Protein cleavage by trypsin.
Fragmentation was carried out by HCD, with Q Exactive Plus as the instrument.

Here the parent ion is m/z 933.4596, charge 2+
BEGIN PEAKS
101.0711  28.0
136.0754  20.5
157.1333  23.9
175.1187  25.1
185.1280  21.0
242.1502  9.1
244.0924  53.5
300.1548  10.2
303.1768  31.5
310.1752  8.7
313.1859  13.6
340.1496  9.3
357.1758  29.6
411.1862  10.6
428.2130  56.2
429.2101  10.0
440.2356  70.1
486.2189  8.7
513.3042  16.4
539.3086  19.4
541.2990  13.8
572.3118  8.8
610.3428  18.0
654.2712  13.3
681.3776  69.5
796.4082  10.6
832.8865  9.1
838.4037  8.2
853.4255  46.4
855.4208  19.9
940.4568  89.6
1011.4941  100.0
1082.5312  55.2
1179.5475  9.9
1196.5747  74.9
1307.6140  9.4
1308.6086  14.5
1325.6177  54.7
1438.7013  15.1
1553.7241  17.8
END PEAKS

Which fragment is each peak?
y1 at 175.1187, y2 at 303.1768, y3 at 440.2356, y4 at 539.3086, y5 at 610.3428, y6 at 681.3776, y7 at 796.4082, y8 at 853.4255, y9 at 940.4568, y10 at 1011.4941, y11 at 1082.5312, y12 at 1196.5747, y13 at 1325.6177, y14 at 1438.7013, y15 at 1553.7241, b2 at 185.1280, b3 at 313.1859, b4 at 428.2130, b5 at 541.2990, b8 at 855.4208, y12-NH3 at 1179.5475, y13-H2O at 1307.6140, y16-NH3++ at 832.8865, b4-NH3 at 411.1862, a2 at 157.1333, a5 at 513.3042, int(LQ) at 242.1502, int(QD) at 244.0924, int(LQD) at 357.1758, int(QDLE) at 486.2189, imm Q at 101.0711, y13-H2O 13C at 1308.6086

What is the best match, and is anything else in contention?
* ALQDLENAASGDAAVHQR | confident

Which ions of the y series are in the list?
y1, y2, y3, y4, y5, y6, y7, y8, y9, y10, y11, y12, y13, y14 and y15.

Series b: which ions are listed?
b2, b3, b4, b5 and b8.

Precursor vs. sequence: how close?
Referenced to the computed m/z of 933.4587, the error is +1.0 ppm.